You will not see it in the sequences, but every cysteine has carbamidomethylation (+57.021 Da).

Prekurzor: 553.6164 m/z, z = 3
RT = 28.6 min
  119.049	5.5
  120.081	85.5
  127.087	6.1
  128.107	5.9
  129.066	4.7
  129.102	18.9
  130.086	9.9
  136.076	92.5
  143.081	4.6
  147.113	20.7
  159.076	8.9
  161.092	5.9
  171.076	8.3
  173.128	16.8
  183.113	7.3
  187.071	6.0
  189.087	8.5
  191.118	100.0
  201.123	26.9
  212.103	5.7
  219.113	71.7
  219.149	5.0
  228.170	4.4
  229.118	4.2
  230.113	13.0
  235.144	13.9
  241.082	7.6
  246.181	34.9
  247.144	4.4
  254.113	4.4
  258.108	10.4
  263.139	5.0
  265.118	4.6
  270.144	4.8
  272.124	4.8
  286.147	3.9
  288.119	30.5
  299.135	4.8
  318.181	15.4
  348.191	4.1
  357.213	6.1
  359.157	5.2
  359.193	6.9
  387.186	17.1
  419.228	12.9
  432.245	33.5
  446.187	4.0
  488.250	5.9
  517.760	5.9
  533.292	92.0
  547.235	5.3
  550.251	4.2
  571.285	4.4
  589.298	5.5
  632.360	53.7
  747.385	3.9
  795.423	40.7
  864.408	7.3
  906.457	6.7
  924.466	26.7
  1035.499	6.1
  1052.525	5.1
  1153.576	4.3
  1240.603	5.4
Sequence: AFVTSTQEYVTGEVK, probability 99%
Elemental formula: C74H115N17O26
Theoretical neutral mass: 1657.8199 Da
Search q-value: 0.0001
Protein: Argininosuccinate synthase (argG, C7GEI5)
Species: Roseburia intestinalis
Order not fixed by the main ion series: A1-F2, G12-E13
Peaks accounted for: {"y1 +K": 147.113, "y2 +V": 246.181, "y4 +GE": 432.245, "y5 +T": 533.292, "y6 +V": 632.360, "y7 +Y": 795.423, "y8 +E": 924.466, "y9 +Q": 1052.525, "y10 +T": 1153.576, "y11 +S": 1240.603, "b2 +AF": 219.113, "b3 +V": 318.181, "b4 +T": 419.228, "b8": 864.408, "y1-H2O": 129.102, "y1-NH3": 130.086, "y2-H2O": 228.170, "y3-H2O": 357.213, "y8-H2O": 906.457, "y9-NH3": 1035.499, "y9-H2O 2+": 517.760, "b5-H2O": 488.250, "b6-H2O": 589.298, "a2": 191.118, "internal TG": 159.076, "internal TS-CO": 161.092, "internal TS-H2O": 171.076, "internal VT-CO": 173.128, "internal VT-H2O": 183.113, "internal GE": 187.071, "internal TS": 189.087, "internal VT": 201.123, "internal TQ-H2O": 212.103, "internal FV-CO": 219.149, "internal EV": 229.118, "internal TQ": 230.113, "internal YV-CO": 235.144, "internal FV": 247.144, "internal QE": 258.108, "internal YV": 263.139, "internal TGE": 288.119, "internal FVT": 348.191, "internal TQE": 359.157, "internal VTGE": 387.186, "internal STQE": 446.187, "Imm-F": 120.081, "Imm-Y": 136.076}

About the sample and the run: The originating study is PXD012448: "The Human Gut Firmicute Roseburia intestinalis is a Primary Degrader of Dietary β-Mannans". In terms of species, the sample is from Roseburia intestinalis L1-82. Recorded for this sample: strain: L1-82; genome: PRJNA30005; medium: YCFA with 0.5% glucose; time: mid-exponential phase. enzyme=trypsin. The fragmentation method was HCD, and the measurements were made on Q Exactive.